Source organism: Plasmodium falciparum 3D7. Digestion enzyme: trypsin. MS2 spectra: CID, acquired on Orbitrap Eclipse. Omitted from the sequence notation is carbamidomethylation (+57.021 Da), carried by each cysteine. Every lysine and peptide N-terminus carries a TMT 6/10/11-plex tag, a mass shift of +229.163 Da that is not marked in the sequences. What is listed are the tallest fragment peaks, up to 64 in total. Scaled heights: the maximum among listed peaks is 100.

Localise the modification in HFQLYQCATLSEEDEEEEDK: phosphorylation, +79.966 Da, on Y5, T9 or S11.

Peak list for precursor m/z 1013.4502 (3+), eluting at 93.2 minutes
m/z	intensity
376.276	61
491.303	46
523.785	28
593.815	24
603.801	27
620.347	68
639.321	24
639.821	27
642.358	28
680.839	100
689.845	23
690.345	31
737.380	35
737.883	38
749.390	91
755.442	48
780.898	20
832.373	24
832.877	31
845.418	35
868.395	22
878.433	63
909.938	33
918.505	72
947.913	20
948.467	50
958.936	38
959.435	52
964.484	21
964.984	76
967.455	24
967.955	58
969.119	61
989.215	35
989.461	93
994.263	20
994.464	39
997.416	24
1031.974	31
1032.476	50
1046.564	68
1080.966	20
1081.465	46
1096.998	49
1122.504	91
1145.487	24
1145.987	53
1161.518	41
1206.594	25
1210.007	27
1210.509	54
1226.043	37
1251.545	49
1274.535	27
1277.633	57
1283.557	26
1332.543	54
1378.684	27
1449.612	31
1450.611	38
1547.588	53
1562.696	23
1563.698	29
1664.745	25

Site assignment: S11 (HFQLYQCATLS(+79.97)EEDEEEEDK). Fits S11, not T9: b9++ at 689.845, b9 at 1378.684 and y10 at 1547.588. For b5 at 918.505, b6 at 1046.564 and b8 at 1277.633, S11 gives a match and placement on Y5 gives none.

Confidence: high, 98%
Explained peaks: 376.28 = y1 | 491.30 = y2 | 523.79 = b6++ | 603.80 = b7++ | 620.35 = y3 | 639.32 = b8++ | 639.82 = b8++ M+1 | 642.36 = b3 | 680.84 = b9-H2O++ | 689.85 = b9++ | 690.35 = b9++ M+1 | 737.38 = b10-H2O++ | 737.88 = b10-H2O++ M+1 | 749.39 = y4 | 755.44 = b4 | 780.90 = b11-H3PO4++ | 832.37 = y12-H3PO4++ | 832.88 = y12-H3PO4++ M+1 | 845.42 = b12-H3PO4++ | 878.43 = y5 | 909.94 = b13-H3PO4++ | 918.51 = b5 | 947.91 = y14-H3PO4++ | 958.94 = b13++ | 959.44 = b13++ M+1 | 967.46 = b14-H3PO4++ | 989.46 = y6-H2O | 1031.97 = b15-H3PO4++ | 1032.48 = b15-H3PO4++ M+1 | 1046.56 = b6 | 1080.97 = b15++ | 1081.47 = b15++ M+1 | 1122.50 = y7 | 1145.49 = b16++ | 1145.99 = b16++ M+1 | 1206.59 = b7 | 1210.01 = b17++ | 1210.51 = b17++ M+1 | 1251.55 = y8 | 1274.54 = b18++ | 1277.63 = b8 | 1378.68 = b9 | 1449.61 = y10-H3PO4 | 1450.61 = y10-H3PO4 M+1 | 1547.59 = y10 | 1562.70 = y11-H3PO4 | 1563.70 = y11-H3PO4 M+1